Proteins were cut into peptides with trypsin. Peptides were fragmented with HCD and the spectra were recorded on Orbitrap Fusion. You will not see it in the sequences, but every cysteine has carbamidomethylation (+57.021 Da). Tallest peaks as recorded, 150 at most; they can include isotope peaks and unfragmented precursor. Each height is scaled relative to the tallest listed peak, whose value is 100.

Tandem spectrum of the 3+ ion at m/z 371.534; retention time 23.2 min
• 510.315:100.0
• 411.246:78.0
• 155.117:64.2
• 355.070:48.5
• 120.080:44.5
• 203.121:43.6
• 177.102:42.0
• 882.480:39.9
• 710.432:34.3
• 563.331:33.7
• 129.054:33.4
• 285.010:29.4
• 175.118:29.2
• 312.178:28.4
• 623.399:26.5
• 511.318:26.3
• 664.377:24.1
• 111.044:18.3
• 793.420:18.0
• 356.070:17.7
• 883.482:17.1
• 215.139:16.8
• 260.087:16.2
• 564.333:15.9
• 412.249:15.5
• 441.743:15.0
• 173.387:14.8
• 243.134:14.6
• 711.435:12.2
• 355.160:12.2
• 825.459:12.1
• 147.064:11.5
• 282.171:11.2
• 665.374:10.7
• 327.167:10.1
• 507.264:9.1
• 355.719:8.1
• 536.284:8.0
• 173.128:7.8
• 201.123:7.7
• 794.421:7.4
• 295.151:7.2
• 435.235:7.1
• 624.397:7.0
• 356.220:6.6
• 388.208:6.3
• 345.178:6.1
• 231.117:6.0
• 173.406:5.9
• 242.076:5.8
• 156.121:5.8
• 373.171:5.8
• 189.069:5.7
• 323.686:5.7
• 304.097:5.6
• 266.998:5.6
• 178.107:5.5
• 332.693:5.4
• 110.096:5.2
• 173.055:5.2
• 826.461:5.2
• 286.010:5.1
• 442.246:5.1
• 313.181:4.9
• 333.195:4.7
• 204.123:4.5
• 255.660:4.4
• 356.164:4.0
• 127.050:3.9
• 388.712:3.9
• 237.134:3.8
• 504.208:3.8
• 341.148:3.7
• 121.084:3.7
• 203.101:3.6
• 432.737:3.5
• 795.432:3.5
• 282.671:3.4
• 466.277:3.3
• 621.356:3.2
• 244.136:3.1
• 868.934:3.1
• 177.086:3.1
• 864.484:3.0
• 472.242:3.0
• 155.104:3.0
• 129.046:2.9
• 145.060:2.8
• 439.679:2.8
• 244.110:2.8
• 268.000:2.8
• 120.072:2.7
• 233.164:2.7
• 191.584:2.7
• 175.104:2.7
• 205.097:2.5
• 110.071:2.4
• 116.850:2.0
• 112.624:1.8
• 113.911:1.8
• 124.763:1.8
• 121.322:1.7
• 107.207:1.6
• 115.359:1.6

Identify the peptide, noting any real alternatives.
VMGDSLVVHR (prob. 99%)

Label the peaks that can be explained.
y1 = 175.12; y2 = 312.18; y3 = 411.25; y4 = 510.32; y4²⁺ = 255.66; y5 = 623.40; y6 = 710.43; y6²⁺ = 355.72; y7 = 825.46; y8 = 882.48; y8²⁺ = 441.74; y9²⁺ = 507.26; b2 = 231.12; y2-NH3 = 295.15; y8-H2O²⁺ = 432.74; a2 = 203.12; int. GD-CO = 145.06; int. GD = 173.06; int. SL-CO = 173.13; int. MG = 189.07; int. SL = 201.12; int. VH = 237.13; int. GDS-H2O = 242.08; int. GDS = 260.09; int. MGD = 304.10; int. GDSL = 373.17; immonium H = 110.07; a2 M+1 = 204.12; y2 M+1 = 313.18; y6²⁺ M+1 = 356.22; y3 M+1 = 412.25; y8²⁺ M+1 = 442.25; y4 M+1 = 511.32; y5 M+1 = 624.40; y6 M+1 = 711.44; y7 M+1 = 826.46; y8 M+1 = 883.48

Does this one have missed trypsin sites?
None were missed.

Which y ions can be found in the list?
y1, y2, y3, y4, y5, y6, y7, y8 and y9.